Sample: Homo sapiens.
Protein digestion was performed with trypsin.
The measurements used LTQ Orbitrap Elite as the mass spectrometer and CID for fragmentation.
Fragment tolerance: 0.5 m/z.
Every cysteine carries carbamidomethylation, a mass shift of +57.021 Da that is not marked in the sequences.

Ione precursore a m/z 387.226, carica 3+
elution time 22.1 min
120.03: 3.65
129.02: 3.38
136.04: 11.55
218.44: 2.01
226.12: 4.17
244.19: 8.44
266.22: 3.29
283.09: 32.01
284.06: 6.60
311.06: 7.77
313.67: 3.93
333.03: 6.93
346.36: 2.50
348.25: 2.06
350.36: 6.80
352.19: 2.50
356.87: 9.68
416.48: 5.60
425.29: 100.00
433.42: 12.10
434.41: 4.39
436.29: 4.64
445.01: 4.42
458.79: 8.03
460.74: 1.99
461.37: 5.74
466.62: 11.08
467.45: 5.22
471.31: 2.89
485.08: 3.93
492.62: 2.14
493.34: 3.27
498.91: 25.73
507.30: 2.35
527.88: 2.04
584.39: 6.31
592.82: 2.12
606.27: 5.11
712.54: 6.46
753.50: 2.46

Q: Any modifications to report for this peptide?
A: No, none to report.

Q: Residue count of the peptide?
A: Peptide length = 9 residues.

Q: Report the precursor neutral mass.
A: Computed: 1158.656 Da. Method: (m/z − 1.00728) × 3.

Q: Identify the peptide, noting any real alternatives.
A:
* YFHKLNIPK - 99%

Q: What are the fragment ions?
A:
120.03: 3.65 imm F
129.02: 3.38 unassigned
136.04: 11.55 imm Y
218.44: 2.01 unassigned
226.12: 4.17 y2-H2O
244.19: 8.44 y2
266.22: 3.29 unassigned
283.09: 32.01 a2
284.06: 6.60 unassigned
311.06: 7.77 b2
313.67: 3.93 unassigned
333.03: 6.93 unassigned
346.36: 2.50 unassigned
348.25: 2.06 unassigned
350.36: 6.80 unassigned
352.19: 2.50 unassigned
356.87: 9.68 y6(2+)
416.48: 5.60 unassigned
425.29: 100.00 y7(2+)
433.42: 12.10 unassigned
434.41: 4.39 unassigned
436.29: 4.64 unassigned
445.01: 4.42 unassigned
458.79: 8.03 b7(2+)
460.74: 1.99 unassigned
461.37: 5.74 unassigned
466.62: 11.08 unassigned
467.45: 5.22 unassigned
471.31: 2.89 y4
485.08: 3.93 unassigned
492.62: 2.14 unassigned
493.34: 3.27 unassigned
498.91: 25.73 unassigned
507.30: 2.35 b8(2+)
527.88: 2.04 unassigned
584.39: 6.31 y5
592.82: 2.12 unassigned
606.27: 5.11 unassigned
712.54: 6.46 y6
753.50: 2.46 unassigned

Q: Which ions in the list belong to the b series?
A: b2, b7 and b8.

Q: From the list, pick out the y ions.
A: y2, y4, y5, y6 and y7.

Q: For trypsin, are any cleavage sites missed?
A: Missed sites: 1, after K4.

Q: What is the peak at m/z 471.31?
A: m/z 471.31 = y4; the last 4 residues (NIPK), charge 1+.